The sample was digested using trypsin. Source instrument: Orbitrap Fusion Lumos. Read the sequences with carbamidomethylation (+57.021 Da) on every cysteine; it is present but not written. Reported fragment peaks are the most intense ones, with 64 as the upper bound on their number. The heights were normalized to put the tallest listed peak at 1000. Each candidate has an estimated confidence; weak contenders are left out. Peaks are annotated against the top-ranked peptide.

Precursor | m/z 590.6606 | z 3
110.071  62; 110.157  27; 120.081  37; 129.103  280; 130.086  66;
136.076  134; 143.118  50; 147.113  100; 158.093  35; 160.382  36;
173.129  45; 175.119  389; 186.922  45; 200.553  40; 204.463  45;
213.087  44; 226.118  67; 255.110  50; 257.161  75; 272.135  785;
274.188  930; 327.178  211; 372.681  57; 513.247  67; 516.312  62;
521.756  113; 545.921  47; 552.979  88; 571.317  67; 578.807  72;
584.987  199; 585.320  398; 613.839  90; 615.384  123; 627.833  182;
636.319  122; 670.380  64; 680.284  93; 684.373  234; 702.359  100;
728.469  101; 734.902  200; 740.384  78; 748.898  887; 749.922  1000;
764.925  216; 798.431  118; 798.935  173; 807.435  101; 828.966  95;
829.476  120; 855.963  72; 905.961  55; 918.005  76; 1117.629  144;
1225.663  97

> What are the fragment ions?
175.119 y1 +R | 274.188 y2 +V | 516.312 y4 +IE | 615.384 y5 +V | 728.469 y6 +L | 1117.629 y9 +PYE | 749.922 y12²⁺ +PQR | 807.435 y13²⁺ +D | 272.135 b2 +RD | 327.178 b5²⁺ +PQR | 521.756 b8²⁺ +PYE | 627.833 b10²⁺ +LV | 684.373 b11²⁺ +I | 748.898 b12²⁺ +E | 798.431 b13²⁺ +V | 158.093 y1-NH3 | 257.161 y2-NH3 | 255.110 b2-NH3 | 636.319 b5-NH3 | 513.247 b8-NH3²⁺ | 740.384 b12-NH3²⁺ | 584.987 p-NH3³⁺ | 213.087 internal-DP | 226.118 internal-PQ | 136.076 imm. Y | 585.320 p-NH3³⁺ M+1 | 798.935 b13²⁺ M+1

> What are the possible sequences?
#1 RDPQRPYELVIEVR: 0.99

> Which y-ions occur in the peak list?
y1, y2, y4, y5, y6, y9, y12 and y13.